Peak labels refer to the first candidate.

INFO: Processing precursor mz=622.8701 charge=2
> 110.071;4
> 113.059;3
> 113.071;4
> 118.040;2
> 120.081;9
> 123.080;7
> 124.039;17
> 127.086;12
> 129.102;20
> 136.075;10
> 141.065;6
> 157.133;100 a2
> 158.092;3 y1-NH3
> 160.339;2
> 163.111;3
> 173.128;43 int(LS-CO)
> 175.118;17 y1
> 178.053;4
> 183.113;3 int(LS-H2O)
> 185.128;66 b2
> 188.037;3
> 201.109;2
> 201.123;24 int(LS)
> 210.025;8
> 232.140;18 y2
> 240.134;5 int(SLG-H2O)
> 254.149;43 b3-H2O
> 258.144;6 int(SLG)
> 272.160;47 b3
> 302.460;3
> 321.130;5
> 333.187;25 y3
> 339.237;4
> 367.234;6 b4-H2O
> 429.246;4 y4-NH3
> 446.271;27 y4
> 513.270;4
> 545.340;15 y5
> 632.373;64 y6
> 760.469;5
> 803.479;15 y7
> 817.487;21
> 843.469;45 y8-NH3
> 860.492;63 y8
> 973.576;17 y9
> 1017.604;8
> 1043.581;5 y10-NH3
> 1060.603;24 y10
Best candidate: ALSLGK[Carbamyl]SVLTGR
Reliability: 90%
Modified residues: carbamylation on K6
Error: +0.7 ppm
Intensity explained: 81%
Backbone bonds with an ion: 10 of 11
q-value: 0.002
Taxon: Synechococcus elongatus
Measured neutral mass: 1243.726 Da
Order not shown by the fragments: A1-L2

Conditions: The origin of the sample is Synechococcus elongatus PCC 7942 = FACHB-805. Experimental condition: strain: PCC 7942; material: cells; genotype: sucrose export strain (CscB-SPS); extract: streptavidin-enriched biotinylated proteins; comparison: ManS-APEX2 bait versus parent strain without fusion. The proteins had been digested by trypsin. The instrument used was Q Exactive. Processing: isotope clusters collapsed and converted to charge 1; other peaks left as measured.